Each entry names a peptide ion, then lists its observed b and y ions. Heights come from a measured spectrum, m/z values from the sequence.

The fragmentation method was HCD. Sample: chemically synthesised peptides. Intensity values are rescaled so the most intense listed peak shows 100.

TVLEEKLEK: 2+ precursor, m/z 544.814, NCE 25
147.113:12 y1
201.123:100 b2
276.155:4 y2
314.207:11 b3
389.239:4 y3
443.250:4 b4
444.755:90 y7^2
494.290:13 y8^2
517.334:7 y4
572.293:2 b5
646.377:11 y5
775.420:23 y6
813.472:2 b7
888.504:80 y7
942.514:5 b8

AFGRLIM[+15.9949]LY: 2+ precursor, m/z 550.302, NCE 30
182.081:56 y1
219.113:14 b2
276.134:1 b3
295.165:47 y2
329.705:8 b6^2
403.223:69 b7^2
432.235:10 b4
442.201:12 y3
459.765:3 b8^2
514.784:2 y8^2
545.319:9 b5
555.285:2 y4
658.404:51 b6
805.439:100 b7
881.491:41 y7
918.523:38 b8
1028.560:3 y8

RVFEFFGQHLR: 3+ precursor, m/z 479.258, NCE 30
175.119:15 y1
213.135:17 y3^2
256.177:5 b2
266.648:3 b4^2
277.164:5 y4^2
288.203:15 y2
305.675:20 y5^2
379.209:18 y6^2
403.245:15 b3
425.262:37 y3
452.743:6 y7^2
532.288:83 b4
553.320:26 y4
574.785:3 b9^2
610.342:100 y5
631.327:2 b10^2
679.356:91 b5
757.410:28 y6
826.425:9 b6
883.446:9 b7
904.479:6 y7
1011.505:9 b8